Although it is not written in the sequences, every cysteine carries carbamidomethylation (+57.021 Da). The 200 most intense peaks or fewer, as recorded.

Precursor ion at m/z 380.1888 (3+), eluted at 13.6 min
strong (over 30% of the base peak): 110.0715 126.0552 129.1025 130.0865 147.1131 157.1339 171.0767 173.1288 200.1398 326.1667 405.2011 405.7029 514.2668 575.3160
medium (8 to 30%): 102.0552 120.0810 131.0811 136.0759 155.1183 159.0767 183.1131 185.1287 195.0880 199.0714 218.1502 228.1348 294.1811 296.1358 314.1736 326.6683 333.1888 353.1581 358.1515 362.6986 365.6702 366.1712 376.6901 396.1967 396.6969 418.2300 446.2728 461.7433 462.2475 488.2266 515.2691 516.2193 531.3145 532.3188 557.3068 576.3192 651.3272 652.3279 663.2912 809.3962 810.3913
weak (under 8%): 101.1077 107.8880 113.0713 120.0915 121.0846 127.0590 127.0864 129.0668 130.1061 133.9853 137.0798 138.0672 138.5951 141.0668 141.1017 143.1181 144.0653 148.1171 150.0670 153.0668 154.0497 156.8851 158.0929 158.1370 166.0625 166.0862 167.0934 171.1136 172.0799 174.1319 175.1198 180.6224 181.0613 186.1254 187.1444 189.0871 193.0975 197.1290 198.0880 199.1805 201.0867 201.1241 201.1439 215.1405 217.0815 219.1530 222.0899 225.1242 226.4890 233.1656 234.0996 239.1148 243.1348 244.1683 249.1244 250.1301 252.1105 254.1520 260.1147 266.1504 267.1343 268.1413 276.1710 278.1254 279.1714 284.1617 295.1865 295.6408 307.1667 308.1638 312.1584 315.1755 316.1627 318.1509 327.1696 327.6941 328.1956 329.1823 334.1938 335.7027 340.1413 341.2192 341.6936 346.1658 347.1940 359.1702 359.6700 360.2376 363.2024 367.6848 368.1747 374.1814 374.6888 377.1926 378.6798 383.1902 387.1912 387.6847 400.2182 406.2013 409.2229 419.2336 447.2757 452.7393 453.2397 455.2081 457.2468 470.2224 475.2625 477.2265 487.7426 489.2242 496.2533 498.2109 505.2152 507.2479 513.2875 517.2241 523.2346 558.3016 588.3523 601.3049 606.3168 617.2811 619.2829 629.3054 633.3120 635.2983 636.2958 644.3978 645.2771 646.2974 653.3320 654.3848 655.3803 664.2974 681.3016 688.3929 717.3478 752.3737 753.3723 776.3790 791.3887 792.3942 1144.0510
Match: ESLGTHGYFK
Probability: 99%
Could also be: -
Monoisotopic mass: 1137.5455 Da
Error: -0.8 ppm
Intensity explained: 44%
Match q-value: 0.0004
Source protein: Ribosome biogenesis protein TSR1 (TSR1, Q07381)
Protein positions: 747-756
Organism: Saccharomyces cerevisiae
Measured neutral mass: 1137.545 Da
Order not fixed by the main ion series: E1-S2
Identified fragments: 101.11 [imm(K)], 102.06 [a1], 110.07 [imm(H)], 120.08 [imm(F)], 121.08 [imm(F) isotope], 129.10 [y1-H2O], 130.09 [y1-NH3], 130.11 [y1-H2O isotope], 136.08 [imm(Y)], 137.08 [imm(Y) isotope], 147.11 [y1], 148.12 [y1 isotope], 189.09 [a2], 199.07 [b2-H2O], 217.08 [b2], 249.12 [y4-NH3(2+)], 276.17 [y2-H2O], 278.13 [int GTH-H2O], 294.18 [y2], 295.19 [y2 isotope], 296.14 [int GTH], 308.16 [y8(3+)], 312.16 [b3-H2O], 326.17 [y5(2+)], 326.67 [y5(2+) isotope], 327.17 [y5(2+) 2nd isotope], 353.16 [int GTHG], 358.15 [int HGY], 367.68 [y6-H2O(2+)], 368.17 [y6-NH3(2+)], 376.69 [y6(2+)], 377.19 [y6(2+) isotope], 387.19 [b4], 396.20 [y7-H2O(2+)], 396.70 [y7-H2O(2+) isotope], 405.20 [y7(2+)], 405.70 [y7(2+) isotope], 406.20 [y7(2+) 2nd isotope], 409.22 [int LGTH], 452.74 [y8-H2O(2+)], 453.24 [y8-H2O(2+) isotope], 457.25 [y3], 461.74 [y8(2+)], 462.25 [y8(2+) isotope], 470.22 [b5-H2O], 496.25 [y9-H2O(2+)], 514.27 [y4], 515.27 [y4 isotope], 651.33 [y5], 652.33 [y5 isotope], 653.33 [y5 2nd isotope], 752.37 [y6], 753.37 [y6 isotope], 791.39 [y7-H2O], 792.39 [y7-H2O isotope], 809.40 [y7]
Looks chimeric with: AIELGTR [z=2] - 175.12 [y1], 185.13 [b2], 314.17 [b3], 333.19 [y3], 446.27 [y4], 575.32 [y5]

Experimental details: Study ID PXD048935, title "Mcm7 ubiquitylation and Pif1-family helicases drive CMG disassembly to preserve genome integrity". The sample originates from Saccharomyces cerevisiae. Conditions of this sample: strain: W303 background; material: cell extract immunoprecipitate; time: mid S-phase; extract: IgG immunoprecipitation, gel lane cut into 40 slices. For digestion, trypsin was used. Instrument | Orbitrap Exploris 480.